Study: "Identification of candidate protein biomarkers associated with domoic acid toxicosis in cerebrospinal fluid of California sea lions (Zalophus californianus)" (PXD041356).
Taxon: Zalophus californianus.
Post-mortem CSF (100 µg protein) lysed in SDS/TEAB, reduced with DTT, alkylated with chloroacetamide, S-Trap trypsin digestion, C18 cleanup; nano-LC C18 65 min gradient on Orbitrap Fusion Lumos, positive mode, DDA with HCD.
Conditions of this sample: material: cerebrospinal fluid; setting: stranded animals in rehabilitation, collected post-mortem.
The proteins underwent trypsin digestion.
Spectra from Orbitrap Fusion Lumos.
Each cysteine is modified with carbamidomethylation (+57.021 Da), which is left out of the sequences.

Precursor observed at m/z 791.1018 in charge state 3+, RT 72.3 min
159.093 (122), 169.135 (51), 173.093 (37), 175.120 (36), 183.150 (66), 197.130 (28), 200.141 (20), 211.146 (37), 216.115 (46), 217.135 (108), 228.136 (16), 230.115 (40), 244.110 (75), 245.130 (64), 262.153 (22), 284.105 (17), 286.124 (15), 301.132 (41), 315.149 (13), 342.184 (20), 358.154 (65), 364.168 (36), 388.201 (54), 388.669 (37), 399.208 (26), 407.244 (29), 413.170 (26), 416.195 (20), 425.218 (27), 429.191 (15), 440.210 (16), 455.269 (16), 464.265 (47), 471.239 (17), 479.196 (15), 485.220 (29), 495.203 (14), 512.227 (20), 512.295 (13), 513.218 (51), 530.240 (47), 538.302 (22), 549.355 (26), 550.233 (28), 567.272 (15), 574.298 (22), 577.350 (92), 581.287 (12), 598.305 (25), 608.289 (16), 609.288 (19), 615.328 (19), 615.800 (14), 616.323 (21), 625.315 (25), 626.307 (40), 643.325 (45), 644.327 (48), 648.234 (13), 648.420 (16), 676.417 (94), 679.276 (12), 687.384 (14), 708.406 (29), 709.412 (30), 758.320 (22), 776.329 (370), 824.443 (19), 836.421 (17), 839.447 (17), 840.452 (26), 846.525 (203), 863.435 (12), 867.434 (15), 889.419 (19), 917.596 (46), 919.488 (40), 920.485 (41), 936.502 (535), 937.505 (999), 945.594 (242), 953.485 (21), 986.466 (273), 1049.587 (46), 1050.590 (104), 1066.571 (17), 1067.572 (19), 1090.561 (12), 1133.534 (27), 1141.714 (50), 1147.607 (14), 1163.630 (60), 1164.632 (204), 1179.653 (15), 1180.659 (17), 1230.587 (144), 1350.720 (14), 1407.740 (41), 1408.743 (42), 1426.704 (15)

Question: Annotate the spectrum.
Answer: 342.184: int(PFP) | 364.168: y3 | 388.669: y7^2 | 407.244: b4 | 413.170: int(PEAD) | 455.269: int(PFPI) | 464.265: b5 | 479.196: y4 | 485.220: y9-NH3^2 | 538.302: int(PVPFP) | 549.355: a6 | 550.233: y5 | 567.272: y10^2 | 577.350: b6 | 615.800: y11^2 | 648.420: a7 | 676.417: b7 | 679.276: y6 | 758.320: y7-H2O | 776.329: y7 | 839.447: y16-H2O^2 | 846.525: b9 | 889.419: y8 | 917.596: a10 | 945.594: b10 | 986.466: y9 | 1133.534: y10 | 1141.714: b12 | 1230.587: y11 | 1426.704: y13

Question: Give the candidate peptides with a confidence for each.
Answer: AVVHGIVLGVPVPFPIPEADGCK, 0.99

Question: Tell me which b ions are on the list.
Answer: b4, b5, b6, b7, b9, b10 and b12.

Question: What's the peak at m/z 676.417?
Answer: The peak at m/z 676.417 is b7: the first 7 residues (AVVHGIV), charge 1+.

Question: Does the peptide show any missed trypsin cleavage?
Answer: No.

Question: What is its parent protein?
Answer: NPC intracellular cholesterol transporter 2 (NPC2, A0A6J2BCN1), residues 72 to 94.